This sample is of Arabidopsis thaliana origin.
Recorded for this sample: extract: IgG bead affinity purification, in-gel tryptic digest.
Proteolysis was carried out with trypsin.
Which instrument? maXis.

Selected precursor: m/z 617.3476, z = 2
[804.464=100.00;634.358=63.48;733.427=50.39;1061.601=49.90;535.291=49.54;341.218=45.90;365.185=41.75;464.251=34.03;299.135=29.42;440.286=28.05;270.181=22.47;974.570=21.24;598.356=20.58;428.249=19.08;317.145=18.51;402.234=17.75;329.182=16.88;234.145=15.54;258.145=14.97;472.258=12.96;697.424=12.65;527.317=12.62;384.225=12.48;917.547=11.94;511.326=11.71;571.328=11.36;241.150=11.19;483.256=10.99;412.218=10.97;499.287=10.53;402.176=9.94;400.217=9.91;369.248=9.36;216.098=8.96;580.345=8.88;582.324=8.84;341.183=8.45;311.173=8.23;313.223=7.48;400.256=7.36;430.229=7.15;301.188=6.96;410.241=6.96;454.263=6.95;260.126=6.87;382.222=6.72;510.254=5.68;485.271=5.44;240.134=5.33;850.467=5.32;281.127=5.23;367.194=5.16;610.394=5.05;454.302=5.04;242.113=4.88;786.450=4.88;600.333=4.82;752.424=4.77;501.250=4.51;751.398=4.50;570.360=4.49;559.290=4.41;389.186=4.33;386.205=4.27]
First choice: TASGIAVVAVMSK
ID confidence: 0.99
Modifications: none; Monoisotopic mass: 1232.6799 Da; Precursor mass error: +0.6 ppm; Share of listed intensity explained: 69%; Backbone bonds with an ion: 10 of 12; Measured neutral mass: 1232.681 Da; Order taken from the database: T1-A2, S12-K13
Annotation: int ASG (216.098) | y2 (234.145) | int SGI-H2O (240.134) | b3-H2O (242.113) | int SGI (258.145) | b3 (260.126) | int AVV (270.181) | b4-H2O (299.135) | b4 (317.145) | int ASGI (329.182) | int GIAV (341.218) | y3 (365.185) | int VVAV (369.248) | int AVMS (389.186) | a5 (402.234) | b5-H2O (412.218) | b5 (430.229) | y4 (464.251) | b6-H2O (483.256) | y5 (535.291) | b7-H2O (582.324) | b7 (600.333) | y6 (634.358) | y7 (733.427) | b9-H2O (752.424) | y8-H2O (786.450) | y8 (804.464) | y9 (917.547) | y10 (974.570) | y11 (1061.601)